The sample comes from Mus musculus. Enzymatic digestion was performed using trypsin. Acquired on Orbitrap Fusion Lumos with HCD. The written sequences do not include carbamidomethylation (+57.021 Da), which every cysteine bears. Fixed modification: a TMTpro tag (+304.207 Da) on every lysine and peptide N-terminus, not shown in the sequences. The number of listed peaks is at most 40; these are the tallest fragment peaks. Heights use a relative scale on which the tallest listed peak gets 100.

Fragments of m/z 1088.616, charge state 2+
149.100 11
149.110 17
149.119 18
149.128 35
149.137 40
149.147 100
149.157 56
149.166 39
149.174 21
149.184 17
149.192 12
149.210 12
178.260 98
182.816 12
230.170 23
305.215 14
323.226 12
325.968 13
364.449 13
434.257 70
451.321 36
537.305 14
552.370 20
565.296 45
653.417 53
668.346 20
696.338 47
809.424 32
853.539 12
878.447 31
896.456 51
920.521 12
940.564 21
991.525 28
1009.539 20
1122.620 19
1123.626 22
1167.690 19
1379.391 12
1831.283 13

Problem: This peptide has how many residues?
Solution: 14 residues long.

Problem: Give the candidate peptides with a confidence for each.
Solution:
#1 EMMLSIINSSITTK (prob. 0.99)

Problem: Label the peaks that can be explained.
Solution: 305.215 intact tag; 434.257 b1; 451.321 y1; 537.305 a2; 552.370 y2; 565.296 b2; 653.417 y3; 668.346 a3; 696.338 b3; 809.424 b4; 853.539 y5; 878.447 b5-H2O; 896.456 b5; 940.564 y6; 991.525 b6-H2O; 1009.539 b6; 1122.620 b7; 1123.626 b7 iso1; 1167.690 y8

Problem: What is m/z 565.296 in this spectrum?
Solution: The peak at m/z 565.296 comes from b2, that is, the first 2 residues (EM), charge 1+.